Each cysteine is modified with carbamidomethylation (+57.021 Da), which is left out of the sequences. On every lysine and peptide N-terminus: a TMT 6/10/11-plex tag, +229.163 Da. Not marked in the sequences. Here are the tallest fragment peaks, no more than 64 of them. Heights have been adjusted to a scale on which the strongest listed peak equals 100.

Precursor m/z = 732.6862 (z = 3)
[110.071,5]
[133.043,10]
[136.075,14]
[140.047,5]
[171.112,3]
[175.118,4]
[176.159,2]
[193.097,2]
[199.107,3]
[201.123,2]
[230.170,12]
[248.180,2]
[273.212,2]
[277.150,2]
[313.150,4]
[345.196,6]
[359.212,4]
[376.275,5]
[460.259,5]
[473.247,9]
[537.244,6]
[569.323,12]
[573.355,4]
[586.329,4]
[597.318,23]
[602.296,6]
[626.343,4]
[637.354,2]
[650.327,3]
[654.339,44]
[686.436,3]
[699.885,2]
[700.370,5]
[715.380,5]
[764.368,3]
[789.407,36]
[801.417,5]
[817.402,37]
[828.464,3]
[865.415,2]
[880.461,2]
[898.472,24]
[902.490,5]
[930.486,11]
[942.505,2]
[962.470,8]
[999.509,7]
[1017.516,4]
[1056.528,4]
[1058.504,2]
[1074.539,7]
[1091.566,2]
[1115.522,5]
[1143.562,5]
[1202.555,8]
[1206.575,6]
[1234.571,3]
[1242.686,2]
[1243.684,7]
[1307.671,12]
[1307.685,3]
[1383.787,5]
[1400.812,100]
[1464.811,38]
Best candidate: ETHGYLSGCPTNLGTGM[Oxidation]R (0.99)
Monoisotopic mass: 2195.0302 Da | Cleavages seen: 14 of 17 | Stretches of unproven order: G14-M17
Fragment assignments: 175.118 = y1; 537.244 = y5; 650.327 = y6; 764.368 = y7; 865.415 = y8; 962.470 = y9; 359.212 = b1; 460.259 = b2; 597.318 = b3; 654.339 = b4; 817.402 = b5; 930.486 = b6; 1017.516 = b7; 1074.539 = b8; 1234.571 = b9; 473.247 = y5-CH4SO; 586.329 = y6-CH4SO; 700.370 = y7-CH4SO; 801.417 = y8-CH4SO; 898.472 = y9-CH4SO; 1058.504 = y10-CH4SO; 1115.522 = y11-CH4SO; 1202.555 = y12-CH4SO; 999.509 = b7-H2O; 1056.528 = b8-H2O; 569.323 = a3; 626.343 = a4; 789.407 = a5; 902.490 = a6; 1206.575 = a9; 313.150 = int(PTN); 110.071 = H immonium; 133.043 = C(cam) immonium; 136.075 = Y immonium; 230.170 = intact tag

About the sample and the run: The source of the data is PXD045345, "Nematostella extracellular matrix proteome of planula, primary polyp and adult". The biological source of the sample is Nematostella vectensis. The sample: material: decellularized mesoglea (extracellular matrix). Digest: trypsin. These spectra were measured on Q Exactive.